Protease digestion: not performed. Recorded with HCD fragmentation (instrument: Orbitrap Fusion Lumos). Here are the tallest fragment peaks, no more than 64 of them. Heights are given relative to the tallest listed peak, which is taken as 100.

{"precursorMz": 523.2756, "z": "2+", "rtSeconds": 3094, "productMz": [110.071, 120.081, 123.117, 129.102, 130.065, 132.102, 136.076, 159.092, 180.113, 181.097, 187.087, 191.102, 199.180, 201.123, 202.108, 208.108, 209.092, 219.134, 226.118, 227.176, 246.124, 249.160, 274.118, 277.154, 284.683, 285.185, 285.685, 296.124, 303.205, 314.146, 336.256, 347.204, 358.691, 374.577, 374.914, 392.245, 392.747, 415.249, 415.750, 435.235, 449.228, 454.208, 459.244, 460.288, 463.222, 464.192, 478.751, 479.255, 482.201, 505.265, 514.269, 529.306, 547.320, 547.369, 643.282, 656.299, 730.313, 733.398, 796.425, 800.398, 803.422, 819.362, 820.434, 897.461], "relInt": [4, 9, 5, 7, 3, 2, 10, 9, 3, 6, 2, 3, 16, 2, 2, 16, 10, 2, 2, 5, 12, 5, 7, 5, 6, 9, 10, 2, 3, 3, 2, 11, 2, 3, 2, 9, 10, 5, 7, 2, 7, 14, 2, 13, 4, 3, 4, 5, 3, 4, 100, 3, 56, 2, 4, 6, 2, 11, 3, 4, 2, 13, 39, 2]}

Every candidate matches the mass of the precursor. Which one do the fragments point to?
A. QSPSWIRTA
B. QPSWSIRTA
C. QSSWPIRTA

Option B: QPSWSIRTA. The b and y ions that match come to 6 for A, 9 for B and 5 for C.

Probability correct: 0.99
Interpreted peaks:
- 159.09: W immonium
- 191.10: y2
- 201.12: internal SI
- 208.11: b2-H2O
- 209.09: b2-NH3
- 226.12: b2
- 246.12: internal SW-CO
- 274.12: internal SW
- 296.12: b3-NH3
- 347.20: y3
- 358.69: y6-NH3++
- 459.24: y8++
- 460.29: y4
- 478.75: b8++
- 482.20: b4-NH3
- 514.27: parent-H2O++
- 529.31: y5-H2O
- 547.32: y5
- 733.40: y6
- 820.43: y7